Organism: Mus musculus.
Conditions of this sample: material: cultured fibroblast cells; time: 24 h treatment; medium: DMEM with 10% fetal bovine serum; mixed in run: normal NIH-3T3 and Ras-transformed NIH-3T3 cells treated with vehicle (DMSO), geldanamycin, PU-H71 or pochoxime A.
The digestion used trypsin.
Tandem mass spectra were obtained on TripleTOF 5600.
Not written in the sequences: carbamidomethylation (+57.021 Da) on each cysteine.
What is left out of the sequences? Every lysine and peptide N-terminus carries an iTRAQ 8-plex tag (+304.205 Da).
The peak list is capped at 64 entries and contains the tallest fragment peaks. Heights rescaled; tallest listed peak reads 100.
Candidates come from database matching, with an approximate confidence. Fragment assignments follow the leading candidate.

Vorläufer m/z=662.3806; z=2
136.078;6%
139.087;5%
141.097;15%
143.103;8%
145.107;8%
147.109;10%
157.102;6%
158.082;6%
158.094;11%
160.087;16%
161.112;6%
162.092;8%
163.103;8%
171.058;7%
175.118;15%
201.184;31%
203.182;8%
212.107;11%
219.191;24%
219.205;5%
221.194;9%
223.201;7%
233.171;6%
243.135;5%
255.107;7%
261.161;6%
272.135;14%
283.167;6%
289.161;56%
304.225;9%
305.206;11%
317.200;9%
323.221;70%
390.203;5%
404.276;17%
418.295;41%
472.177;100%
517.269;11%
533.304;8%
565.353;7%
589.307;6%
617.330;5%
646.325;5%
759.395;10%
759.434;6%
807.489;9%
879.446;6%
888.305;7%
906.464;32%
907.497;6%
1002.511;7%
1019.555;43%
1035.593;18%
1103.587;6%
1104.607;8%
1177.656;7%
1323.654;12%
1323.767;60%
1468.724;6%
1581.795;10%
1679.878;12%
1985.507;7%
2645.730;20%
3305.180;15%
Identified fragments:
158.094 y1-NH3
175.118 y1
272.135 y2-NH3
289.161 y2
390.203 FLE internal
418.295 b1
517.269 y4
759.395 y6
807.489 b4
906.464 y7
1035.593 b6
Best candidate: IFLEIDNR
Confidence in the match: almost certain
Theoretical neutral mass: 1322.7501 Da
Error: -2.6 ppm
Intensity explained: 24%
Protein match: Neurogenic locus notch homolog protein 2 (Notch2, O35516)
Species: Mus musculus
Measured neutral mass: 1322.747 Da
Stretches of unproven order: L3-E4, I5-D6